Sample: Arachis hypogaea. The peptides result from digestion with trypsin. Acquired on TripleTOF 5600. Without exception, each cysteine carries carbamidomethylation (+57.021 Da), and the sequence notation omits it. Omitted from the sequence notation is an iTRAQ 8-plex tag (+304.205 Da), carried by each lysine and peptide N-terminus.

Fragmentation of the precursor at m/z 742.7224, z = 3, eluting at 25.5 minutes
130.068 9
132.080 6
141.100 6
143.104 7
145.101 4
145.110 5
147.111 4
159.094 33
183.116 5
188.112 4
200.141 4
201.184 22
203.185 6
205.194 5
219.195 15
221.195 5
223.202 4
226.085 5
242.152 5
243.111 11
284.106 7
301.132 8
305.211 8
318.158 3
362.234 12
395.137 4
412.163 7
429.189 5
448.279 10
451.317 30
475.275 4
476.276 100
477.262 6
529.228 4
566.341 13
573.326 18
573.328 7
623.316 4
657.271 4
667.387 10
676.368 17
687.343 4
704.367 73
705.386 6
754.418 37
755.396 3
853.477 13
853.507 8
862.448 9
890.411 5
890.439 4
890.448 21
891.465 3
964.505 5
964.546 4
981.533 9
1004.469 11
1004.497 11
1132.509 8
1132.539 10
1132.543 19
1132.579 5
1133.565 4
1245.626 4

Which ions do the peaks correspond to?
159.094 is immonium W, 305.211 is cleaved tag, 362.234 is b1, 429.189 is WNQ internal, 448.279 is a2, 451.317 is y1, 476.276 is b2, 566.341 is y2, 573.328 is b3, 667.387 is y3, 676.368 is a4, 687.343 is b4-NH3, 704.367 is b4, 754.418 is y4, 862.448 is a5, 890.448 is b5, 981.533 is y6, 1004.497 is b6, 1132.543 is b7, 1245.626 is b8

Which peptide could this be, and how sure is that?
  GNPMWNQLQVSTDK (prob. 99%)

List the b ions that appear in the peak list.
b1, b2, b3, b4, b5, b6, b7 and b8.